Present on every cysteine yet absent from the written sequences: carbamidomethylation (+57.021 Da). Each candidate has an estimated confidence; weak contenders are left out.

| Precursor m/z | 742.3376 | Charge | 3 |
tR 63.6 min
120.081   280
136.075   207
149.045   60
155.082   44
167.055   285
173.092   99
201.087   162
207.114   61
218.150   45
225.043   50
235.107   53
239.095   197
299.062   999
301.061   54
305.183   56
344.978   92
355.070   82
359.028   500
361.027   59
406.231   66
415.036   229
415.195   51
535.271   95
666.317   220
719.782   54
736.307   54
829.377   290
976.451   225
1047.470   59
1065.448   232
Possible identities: {"AEEYAKDEEIAFYMETSAK": "near certain"}
Modifications: none | Molecular formula: C98H145N21O36S | Intensity explained: 44% | Precursor neutral mass: 2223.991 Da
Peak assignments:
- y2 +AK, 218.150
- y3 +S, 305.183
- y4 +T, 406.231
- y5 +E, 535.271
- y6 +M, 666.317
- y7 +Y, 829.377
- y7++, 415.195
- y8 +F, 976.451
- y9 +A, 1047.470
- b2 +AE, 201.087
- b9, 1065.448
- a2, 173.092
- internal YA-CO, 207.114
- internal YA, 235.107
- imm F, 120.081
- imm Y, 136.075

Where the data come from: Recorded for this sample: organism: Medusavirus; material: purified virus particles; extract: whole virion proteins, tryptic digest; genome: AP018495. The digesting enzyme was trypsin. MS used: Q Exactive Plus.